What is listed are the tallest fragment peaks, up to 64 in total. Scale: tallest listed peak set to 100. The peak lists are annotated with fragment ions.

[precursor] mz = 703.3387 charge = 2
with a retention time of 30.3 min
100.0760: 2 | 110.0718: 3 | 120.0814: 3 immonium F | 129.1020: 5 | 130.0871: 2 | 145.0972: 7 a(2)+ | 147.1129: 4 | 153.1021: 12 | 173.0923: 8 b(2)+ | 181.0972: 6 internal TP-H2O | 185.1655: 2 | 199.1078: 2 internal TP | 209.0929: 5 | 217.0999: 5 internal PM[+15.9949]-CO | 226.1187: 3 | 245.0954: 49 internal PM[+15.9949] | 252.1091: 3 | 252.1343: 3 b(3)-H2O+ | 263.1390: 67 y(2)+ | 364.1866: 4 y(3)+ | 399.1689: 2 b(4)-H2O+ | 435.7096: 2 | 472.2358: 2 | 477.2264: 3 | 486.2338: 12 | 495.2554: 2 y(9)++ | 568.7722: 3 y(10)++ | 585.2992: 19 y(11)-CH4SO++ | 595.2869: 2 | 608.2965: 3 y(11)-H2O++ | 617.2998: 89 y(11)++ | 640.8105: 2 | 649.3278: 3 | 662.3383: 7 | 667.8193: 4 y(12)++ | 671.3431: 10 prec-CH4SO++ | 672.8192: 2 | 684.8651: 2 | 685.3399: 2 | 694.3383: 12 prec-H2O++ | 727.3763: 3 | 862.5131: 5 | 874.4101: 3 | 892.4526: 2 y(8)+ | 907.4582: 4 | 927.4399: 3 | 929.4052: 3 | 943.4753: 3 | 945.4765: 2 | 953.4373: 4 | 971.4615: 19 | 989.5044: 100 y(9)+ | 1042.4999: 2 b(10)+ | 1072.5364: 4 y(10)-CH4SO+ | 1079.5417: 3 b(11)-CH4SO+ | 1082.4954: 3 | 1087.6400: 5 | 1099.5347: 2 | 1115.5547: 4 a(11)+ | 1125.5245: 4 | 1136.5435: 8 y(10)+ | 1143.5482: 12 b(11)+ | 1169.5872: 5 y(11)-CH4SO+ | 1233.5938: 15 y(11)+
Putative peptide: ATPM[+15.9949]PSRPSTTPF (very high)
Precursor error: -5.6 ppm
Intensity explained: 76%
Bonds covered: 7 of 12
Protein match: Microtubule-associated protein 4 (MAP4, P27816)
Taxon: Homo sapiens

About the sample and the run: Source organism: Homo sapiens. Fragmentation | HCD.